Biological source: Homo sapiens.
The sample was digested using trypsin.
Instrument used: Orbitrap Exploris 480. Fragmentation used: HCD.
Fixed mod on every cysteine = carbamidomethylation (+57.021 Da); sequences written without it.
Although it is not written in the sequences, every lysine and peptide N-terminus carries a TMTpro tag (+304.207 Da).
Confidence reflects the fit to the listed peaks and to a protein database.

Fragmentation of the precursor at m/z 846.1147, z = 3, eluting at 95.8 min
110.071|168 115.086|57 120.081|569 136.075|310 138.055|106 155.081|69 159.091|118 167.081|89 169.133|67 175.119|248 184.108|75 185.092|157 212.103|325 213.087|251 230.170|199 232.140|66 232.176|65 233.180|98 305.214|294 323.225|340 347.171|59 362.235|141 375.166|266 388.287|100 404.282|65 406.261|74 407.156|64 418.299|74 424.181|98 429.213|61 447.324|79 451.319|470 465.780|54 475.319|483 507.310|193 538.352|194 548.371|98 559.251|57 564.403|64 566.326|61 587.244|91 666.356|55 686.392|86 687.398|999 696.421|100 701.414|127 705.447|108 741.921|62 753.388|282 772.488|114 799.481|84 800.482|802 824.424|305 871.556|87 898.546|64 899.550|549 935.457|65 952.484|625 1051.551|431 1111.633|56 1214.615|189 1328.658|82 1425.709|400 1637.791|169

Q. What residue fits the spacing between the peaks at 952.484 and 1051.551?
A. The gap amounts to 99.067; the matching residue is valine (V) at residue mass 99.068.

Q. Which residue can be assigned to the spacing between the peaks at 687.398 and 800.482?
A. Spacing 113.084 -> leucine or isoleucine (L/I), residue mass 113.084.

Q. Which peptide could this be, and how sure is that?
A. GLPDLVPDPNYVQASTYVQR [near certain]

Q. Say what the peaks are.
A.
136.08 Imm-Y
175.12 y(1)+
184.11 internal PN-CO
185.09 internal PD-CO
212.10 internal PN
213.09 internal PD
305.21 cleaved tag
362.24 b(1)+
375.17 internal PNY
424.18 internal PDPN
447.32 a(2)+
475.32 b(2)+
587.24 internal PDPNY
666.36 y(5)+
687.40 b(4)+
753.39 y(6)+
772.49 a(5)+
800.48 b(5)+
824.42 y(7)+
871.56 a(6)+
899.55 b(6)+
935.46 y(8)-NH3+
952.48 y(8)+
1051.55 y(9)+
1111.63 b(8)+
1214.62 y(10)+
1328.66 y(11)+
1425.71 y(12)+
1637.79 y(14)+

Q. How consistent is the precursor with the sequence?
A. Expected m/z 846.1171; deviation -2.8 ppm.